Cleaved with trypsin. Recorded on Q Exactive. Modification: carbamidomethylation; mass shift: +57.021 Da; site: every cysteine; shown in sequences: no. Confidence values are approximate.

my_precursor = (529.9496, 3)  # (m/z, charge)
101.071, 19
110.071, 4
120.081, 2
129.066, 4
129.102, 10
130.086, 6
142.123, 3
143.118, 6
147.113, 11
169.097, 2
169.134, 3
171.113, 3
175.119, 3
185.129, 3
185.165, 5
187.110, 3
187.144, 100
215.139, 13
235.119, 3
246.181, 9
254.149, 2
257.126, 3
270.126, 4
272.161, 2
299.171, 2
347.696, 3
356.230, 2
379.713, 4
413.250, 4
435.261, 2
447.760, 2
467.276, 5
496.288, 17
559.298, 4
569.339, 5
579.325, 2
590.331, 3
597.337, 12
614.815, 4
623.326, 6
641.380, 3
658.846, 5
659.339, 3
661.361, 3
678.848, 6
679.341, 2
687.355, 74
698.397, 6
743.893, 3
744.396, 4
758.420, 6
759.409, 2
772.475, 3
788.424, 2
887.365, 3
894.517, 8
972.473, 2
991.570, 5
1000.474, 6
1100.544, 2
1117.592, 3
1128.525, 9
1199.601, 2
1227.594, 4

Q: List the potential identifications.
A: TLGAQTEDREIQVK
Match confidence: 99%

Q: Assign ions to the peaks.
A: 101.071 (Q immonium), 129.066 (internal GA), 129.102 (y1-H2O), 130.086 (y1-NH3), 143.118 (internal LG-CO), 147.113 (y1), 171.113 (internal LG), 187.144 (a2), 215.139 (b2), 246.181 (y2), 254.149 (b3-H2O), 257.126 (internal GAQ), 272.161 (b3), 356.230 (y3-H2O), 559.298 (y9++), 614.815 (y10-NH3++), 623.326 (y10++), 658.846 (y11++), 678.848 (y12-NH3++), 687.355 (y12++), 743.893 (y13++), 744.396 (y13++ iso1), 772.475 (y6), 972.473 (b9), 1117.592 (y9)

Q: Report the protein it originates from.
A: BON domain protein (C7S16_3839, A0AAW9D5Z2, Burkholderia thailandensis), residues 36 to 49.

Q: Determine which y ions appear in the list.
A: y1, y2, y6, y9, y10, y11, y12 and y13.

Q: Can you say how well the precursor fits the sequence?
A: Compared with the calculated m/z (529.9494), the error amounts to +0.4 ppm.